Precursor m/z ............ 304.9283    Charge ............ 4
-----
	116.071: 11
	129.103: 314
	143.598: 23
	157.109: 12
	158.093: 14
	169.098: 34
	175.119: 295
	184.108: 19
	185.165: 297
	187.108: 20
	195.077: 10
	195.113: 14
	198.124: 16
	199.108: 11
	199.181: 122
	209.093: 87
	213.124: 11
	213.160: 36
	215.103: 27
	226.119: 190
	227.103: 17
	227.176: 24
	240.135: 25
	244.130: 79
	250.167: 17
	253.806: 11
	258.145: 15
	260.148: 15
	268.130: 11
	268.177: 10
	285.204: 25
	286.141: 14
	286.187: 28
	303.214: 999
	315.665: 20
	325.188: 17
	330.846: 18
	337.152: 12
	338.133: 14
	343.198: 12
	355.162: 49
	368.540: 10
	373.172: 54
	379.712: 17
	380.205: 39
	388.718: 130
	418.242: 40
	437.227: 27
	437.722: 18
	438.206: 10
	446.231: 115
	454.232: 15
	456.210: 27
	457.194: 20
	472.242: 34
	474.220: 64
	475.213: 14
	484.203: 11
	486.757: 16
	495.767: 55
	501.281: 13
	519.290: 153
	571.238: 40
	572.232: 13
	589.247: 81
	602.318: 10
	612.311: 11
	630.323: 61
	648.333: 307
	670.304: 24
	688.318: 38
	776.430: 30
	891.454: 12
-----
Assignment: LLVDKETDKR
Match confidence: 99%
Lower-ranked matches: -
Formula: C52H93N15O18 | Monoisotopic mass: 1215.6823 Da | Precursor error: +1.5 ppm | Observed mass: 1215.684 Da | Order taken from the database: none
Labelled peaks:
- y1, 175.119
- y2, 303.214
- y3, 418.242
- y4, 519.290
- y4++, 260.148
- y5, 648.333
- y6, 776.430
- y6++, 388.718
- y7, 891.454
- y7++, 446.231
- y8++, 495.767
- y8+++, 330.846
- y9+++, 368.540
- b2, 227.176
- y1-H2O, 157.109
- y1-NH3, 158.093
- y2-H2O, 285.204
- y2-NH3, 286.187
- y2-NH3++, 143.598
- y4-H2O, 501.281
- y5-H2O, 630.323
- y5-H2O++, 315.665
- y6-H2O++, 379.712
- y6-NH3++, 380.205
- y7-H2O++, 437.227
- y7-NH3++, 437.722
- y8-H2O++, 486.757
- a2, 199.181
- internal LV-CO, 185.165
- internal VD-CO, 187.108
- internal LV, 213.160
- internal VD, 215.103
- internal KE-H2O, 240.135
- internal DK, 244.130
- internal KE, 258.145
- internal VDK, 343.198
- internal DKE-H2O, 355.162
- internal DKE, 373.172
- internal VDKE, 472.242
- internal DKET, 474.220

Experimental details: The sample is from Homo sapiens. Fragmented by HCD.